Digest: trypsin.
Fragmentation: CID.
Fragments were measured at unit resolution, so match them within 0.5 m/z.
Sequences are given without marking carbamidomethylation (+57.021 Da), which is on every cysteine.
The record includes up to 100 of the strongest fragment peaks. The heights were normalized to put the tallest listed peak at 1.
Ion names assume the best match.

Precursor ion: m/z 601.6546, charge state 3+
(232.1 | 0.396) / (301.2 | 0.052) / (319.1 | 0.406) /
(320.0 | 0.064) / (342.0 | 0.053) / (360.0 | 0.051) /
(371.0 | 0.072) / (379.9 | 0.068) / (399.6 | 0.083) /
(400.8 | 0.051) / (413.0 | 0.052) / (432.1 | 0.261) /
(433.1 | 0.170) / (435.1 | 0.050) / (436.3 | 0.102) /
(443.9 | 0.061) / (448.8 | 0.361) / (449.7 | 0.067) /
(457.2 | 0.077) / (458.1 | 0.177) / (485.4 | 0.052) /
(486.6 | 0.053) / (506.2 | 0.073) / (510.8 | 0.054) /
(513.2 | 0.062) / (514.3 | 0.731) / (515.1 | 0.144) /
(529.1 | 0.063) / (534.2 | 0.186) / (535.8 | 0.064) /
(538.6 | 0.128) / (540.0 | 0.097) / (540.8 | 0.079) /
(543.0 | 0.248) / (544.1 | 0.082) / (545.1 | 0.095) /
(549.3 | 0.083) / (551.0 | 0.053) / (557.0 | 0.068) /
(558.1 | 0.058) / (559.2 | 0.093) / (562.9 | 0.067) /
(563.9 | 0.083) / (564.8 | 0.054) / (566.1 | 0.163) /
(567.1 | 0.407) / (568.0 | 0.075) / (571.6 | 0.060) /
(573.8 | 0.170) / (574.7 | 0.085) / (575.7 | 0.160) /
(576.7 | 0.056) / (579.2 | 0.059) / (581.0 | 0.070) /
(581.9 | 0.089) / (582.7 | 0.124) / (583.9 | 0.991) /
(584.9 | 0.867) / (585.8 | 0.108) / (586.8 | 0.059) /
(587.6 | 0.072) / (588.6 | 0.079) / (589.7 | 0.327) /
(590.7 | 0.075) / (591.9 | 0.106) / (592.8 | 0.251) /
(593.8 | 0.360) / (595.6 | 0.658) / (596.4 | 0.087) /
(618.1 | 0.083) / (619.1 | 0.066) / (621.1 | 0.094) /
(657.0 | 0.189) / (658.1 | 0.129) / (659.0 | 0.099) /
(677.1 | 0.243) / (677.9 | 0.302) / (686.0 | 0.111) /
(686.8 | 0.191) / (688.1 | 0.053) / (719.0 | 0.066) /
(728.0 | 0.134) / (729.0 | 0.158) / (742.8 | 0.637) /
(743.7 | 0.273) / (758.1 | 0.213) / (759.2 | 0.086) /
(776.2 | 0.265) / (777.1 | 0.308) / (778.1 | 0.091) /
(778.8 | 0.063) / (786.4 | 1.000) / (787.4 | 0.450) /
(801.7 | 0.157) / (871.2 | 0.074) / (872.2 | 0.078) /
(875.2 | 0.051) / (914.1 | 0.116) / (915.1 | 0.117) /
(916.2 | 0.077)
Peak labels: 232.1 y2; 319.1 y3; 432.1 y4; 448.8 b9-H2O(2+); 514.3 b10(2+); 540.0 b5-H2O; 573.8 y11(2+); 593.8 b12(2+); 595.6 prec-H2O(3+); 618.1 y5; 657.0 b6; 742.8 b14(2+); 776.2 y7; 786.4 b15(2+); 914.1 b9
Putative peptide: PSPEFVASVLGTWLSGR
How sure: secure, 99%
PTMs: none
Chemical formula: C83H127N21O24
Calculated mass: 1801.9363 Da
Error: +3.2 ppm
Intensity explained: 34%
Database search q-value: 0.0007
Neutral mass: 1801.942 Da
Order not fixed by the main ion series: P1-V6, A7-V9, G11-T12, G16-R17